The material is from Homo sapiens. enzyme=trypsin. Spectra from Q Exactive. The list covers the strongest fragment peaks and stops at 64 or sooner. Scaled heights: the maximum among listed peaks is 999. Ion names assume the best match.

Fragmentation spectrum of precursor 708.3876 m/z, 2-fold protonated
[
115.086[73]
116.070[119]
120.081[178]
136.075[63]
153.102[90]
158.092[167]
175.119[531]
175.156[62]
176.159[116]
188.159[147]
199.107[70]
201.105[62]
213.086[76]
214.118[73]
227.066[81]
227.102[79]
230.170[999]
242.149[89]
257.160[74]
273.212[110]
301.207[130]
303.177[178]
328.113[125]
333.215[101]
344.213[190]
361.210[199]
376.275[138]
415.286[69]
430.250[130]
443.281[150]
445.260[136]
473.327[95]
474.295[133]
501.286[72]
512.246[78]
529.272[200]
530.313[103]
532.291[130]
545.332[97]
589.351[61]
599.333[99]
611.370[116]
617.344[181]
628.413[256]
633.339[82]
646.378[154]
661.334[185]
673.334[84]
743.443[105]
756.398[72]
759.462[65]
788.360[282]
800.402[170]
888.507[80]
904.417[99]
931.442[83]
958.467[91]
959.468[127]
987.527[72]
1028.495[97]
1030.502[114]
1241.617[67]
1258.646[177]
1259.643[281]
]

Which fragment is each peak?
y(1)-NH3: 158.092
y(1): 175.119
whole tag: 230.170
LGA internal: 242.149
y(2)-NH3: 257.160
a(1): 273.212
b(1): 301.207
b(2): 430.250
b(3): 501.286
y(6): 628.413
b(5): 673.334
y(7): 743.443
b(6): 788.360
b(8): 958.467

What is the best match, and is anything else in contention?
(tmt)-AEAGDN(deam)LGALVR
Certainty: almost certain, 99%

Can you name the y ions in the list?
y1, y6 and y7.

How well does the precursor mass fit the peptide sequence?
The theoretical m/z is 708.3882, which gives an error of -0.9 ppm.

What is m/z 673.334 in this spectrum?
m/z 673.334 is b(5): the first 5 residues (AEAGD), charge 1+.